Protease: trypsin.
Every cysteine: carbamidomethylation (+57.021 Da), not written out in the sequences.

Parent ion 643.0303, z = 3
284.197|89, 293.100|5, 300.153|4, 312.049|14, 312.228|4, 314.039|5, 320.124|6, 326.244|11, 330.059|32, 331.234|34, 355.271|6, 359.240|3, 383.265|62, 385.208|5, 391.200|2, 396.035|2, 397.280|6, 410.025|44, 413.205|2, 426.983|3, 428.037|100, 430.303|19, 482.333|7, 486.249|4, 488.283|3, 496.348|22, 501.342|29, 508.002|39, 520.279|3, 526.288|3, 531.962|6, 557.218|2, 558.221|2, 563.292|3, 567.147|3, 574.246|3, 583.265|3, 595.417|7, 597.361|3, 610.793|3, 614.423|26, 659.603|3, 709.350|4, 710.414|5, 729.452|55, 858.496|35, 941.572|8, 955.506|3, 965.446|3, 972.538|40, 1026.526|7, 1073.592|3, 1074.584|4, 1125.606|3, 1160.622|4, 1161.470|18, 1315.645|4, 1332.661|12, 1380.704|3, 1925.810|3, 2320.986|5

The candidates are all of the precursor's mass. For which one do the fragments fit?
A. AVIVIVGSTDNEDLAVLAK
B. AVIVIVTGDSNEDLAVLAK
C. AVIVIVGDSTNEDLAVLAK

C, i.e. AVIVIVGDSTNEDLAVLAK. Matched ions (b and y): 12 for A, 12 for B and 14 for C.

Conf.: almost certain, 99%
Peaks accounted for:
ion	m/z
b3	284.197
internal-DLA	300.153
internal-VIV	312.228
internal-IVI	326.244
y3	331.234
a4	355.271
b4	383.265
internal-IVGD	385.208
internal-LAVL	397.280
y4	430.303
b5	496.348
y5	501.342
b6	595.417
y6	614.423
y7	729.452
y8	858.496
y9-NH3	955.506
y9	972.538
y10	1073.592
y11	1160.622
y13-NH3	1315.645
y13	1332.661